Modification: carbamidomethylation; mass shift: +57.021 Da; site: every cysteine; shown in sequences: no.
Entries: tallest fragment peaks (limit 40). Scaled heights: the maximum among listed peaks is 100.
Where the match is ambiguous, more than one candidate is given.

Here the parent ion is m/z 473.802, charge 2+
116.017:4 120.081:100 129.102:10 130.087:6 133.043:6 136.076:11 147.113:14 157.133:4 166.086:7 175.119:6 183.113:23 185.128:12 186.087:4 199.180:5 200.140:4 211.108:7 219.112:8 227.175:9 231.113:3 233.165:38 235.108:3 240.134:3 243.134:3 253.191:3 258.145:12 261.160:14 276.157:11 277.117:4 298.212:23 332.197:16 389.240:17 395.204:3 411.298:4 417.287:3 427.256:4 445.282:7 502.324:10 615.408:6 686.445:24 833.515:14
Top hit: IFALLLEK
Assignment confidence: 99%
Mods: none; Theoretical neutral mass: 945.5899 Da; Backbone bonds with an ion: 7 of 7
Peaks accounted for: y1 +K 147.113 | y2 +E 276.157 | y3 +L 389.240 | y4 +L 502.324 | y5 +L 615.408 | y6 +A 686.445 | y7 +F 833.515 | b2 +IF 261.160 | b3 +A 332.197 | b4 +L 445.282 | y1-H2O 129.102 | y1-NH3 130.087 | y2-H2O 258.145 | a2 233.165 | a4 417.287 | int. AL-CO 157.133 | int. AL 185.128 | int. LL-CO 199.180 | int. FA 219.112 | int. LL 227.175 | int. LE 243.134 | int. ALL 298.212 | int. ALLL 411.298 | imm(F) 120.081

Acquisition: Organisms in this study: Spodoptera frugiperda and Trichoplusia ni. Recorded for this sample: strain: Sf21; material: cells; extract: tryptic peptides, high pH reversed-phase prefractionated; method: MaxQuant Andromeda peak list, HCD FTMS. Digestion: trypsin. Peaks come from MaxQuant's processed lists, in which most multiply charged fragments are given as 1+.